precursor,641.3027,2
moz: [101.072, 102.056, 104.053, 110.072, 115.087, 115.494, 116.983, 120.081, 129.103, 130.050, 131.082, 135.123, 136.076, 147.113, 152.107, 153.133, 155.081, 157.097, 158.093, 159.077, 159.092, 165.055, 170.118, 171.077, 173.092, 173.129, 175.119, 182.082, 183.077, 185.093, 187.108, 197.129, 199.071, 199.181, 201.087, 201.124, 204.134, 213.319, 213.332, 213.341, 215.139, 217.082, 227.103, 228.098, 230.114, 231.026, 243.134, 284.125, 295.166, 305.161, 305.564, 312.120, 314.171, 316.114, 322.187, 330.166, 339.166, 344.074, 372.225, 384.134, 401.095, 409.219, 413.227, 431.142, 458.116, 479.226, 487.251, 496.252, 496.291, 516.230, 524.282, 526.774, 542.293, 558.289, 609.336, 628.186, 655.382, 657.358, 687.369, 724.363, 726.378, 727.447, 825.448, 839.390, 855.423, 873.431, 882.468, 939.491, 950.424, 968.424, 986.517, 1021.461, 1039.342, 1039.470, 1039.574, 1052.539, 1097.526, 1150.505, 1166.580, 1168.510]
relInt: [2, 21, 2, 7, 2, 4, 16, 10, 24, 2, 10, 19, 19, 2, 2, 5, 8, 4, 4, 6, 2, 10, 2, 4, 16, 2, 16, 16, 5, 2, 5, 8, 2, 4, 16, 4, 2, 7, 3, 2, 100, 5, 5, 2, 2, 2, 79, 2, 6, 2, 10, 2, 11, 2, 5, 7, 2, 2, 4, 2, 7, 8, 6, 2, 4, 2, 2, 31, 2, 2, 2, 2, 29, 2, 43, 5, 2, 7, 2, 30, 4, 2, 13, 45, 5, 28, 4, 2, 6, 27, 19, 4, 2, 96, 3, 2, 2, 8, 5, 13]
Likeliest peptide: LEAEDDLSSFR
Probability correct: 99%
Competing matches: n/a
Modified residues: none
Elemental formula: C54H84N14O22
Calculated mass: 1280.5885 Da
Precursor mass error: +1.9 ppm
Matched intensity: 59%
Cleavages seen: 10 of 10
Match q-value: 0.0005
Protein: Periostin (Postn, Q62009)
Position in protein: 243-253
Neutral mass: 1280.591 Da
Order not fixed by the main ion series: none
Fragment annotation:
102.056	imm. E
120.081	imm. F
158.093	y1-NH3
173.092	internal EA-CO
173.129	internal LS-CO
175.119	y1
183.077	internal EA-H2O
201.087	internal EA
201.124	internal LS
215.139	a2
243.134	b2
305.161	y2-NH3
314.171	b3
316.114	internal AED
322.187	y2
409.219	y3
431.142	internal AEDD
479.226	y4-NH3
496.252	y4
609.336	y5
724.363	y6
839.390	y7
950.424	y8-H2O
968.424	y8
1021.461	y9-H2O
1039.470	y9
1150.505	y10-H2O
1168.510	y10

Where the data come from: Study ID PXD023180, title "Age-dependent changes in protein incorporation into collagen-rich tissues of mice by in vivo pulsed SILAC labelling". Organism of origin: Mus musculus. Bone/cartilage: DTT/IAA, 4 M GuHCl, trypsin; plasma and cryomilled skin: urea/SDS extraction, methanol/chloroform precipitation, trypsin; C18 SPE. Nano-LC (50 cm EASY-Spray, 60 min gradient) on Orbitrap Fusion Lumos or Q Exactive HF. Experimental condition: treatment: pulsed SILAC heavy lysine diet. Digestion was done with trypsin. The technique used to fragment the peptides was HCD.